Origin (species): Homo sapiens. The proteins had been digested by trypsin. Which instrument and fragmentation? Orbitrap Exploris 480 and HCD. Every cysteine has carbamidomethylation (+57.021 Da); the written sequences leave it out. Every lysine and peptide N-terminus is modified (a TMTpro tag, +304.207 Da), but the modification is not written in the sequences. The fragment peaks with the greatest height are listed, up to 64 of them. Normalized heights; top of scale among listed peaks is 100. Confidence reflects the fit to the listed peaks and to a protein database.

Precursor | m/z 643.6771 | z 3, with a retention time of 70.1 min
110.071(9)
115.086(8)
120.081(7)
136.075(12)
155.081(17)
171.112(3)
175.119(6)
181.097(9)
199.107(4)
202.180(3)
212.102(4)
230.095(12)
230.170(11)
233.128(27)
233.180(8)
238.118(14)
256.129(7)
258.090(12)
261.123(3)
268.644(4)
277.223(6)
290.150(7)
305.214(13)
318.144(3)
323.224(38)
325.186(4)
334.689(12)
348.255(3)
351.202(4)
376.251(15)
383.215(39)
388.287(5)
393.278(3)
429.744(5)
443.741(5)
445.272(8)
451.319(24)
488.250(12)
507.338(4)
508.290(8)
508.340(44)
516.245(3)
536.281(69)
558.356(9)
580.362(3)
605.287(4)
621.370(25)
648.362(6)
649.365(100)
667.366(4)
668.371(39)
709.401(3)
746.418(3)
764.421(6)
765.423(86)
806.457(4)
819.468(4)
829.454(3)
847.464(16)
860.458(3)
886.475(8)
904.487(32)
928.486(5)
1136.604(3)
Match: ACIPTGPYPCGK [confident]
Mods: only the fixed ones | Chemical formula: C73[13C]14H139N17[15N]4O23S2 | Source protein: Coagulation factor X (F10, P00742)
Fragment annotation: immonium Y at 136.075, GP internal at 155.081, PT-CO internal at 171.112, PT-H2O internal at 181.097, PT internal at 199.107, PC-CO internal at 230.095, PY-CO internal at 233.128, PTG-H2O internal at 238.118, PTG internal at 256.129, PC internal at 258.090, PY internal at 261.123, cleaved tag at 305.214, GPY internal at 318.144, y3²⁺ at 334.689, a1 at 348.255, b1 at 376.251, y4²⁺ at 383.215, y1 at 451.319, a2 at 508.290, y2 at 508.340, PTGPY internal at 516.245, b2 at 536.281, a3 at 621.370, b3 at 649.365, y3 at 668.371, b4 at 746.418, y4 at 765.423, a5 at 819.468, b5-H2O at 829.454, b5 at 847.464, b6-H2O at 886.475, b6 at 904.487, y5 at 928.486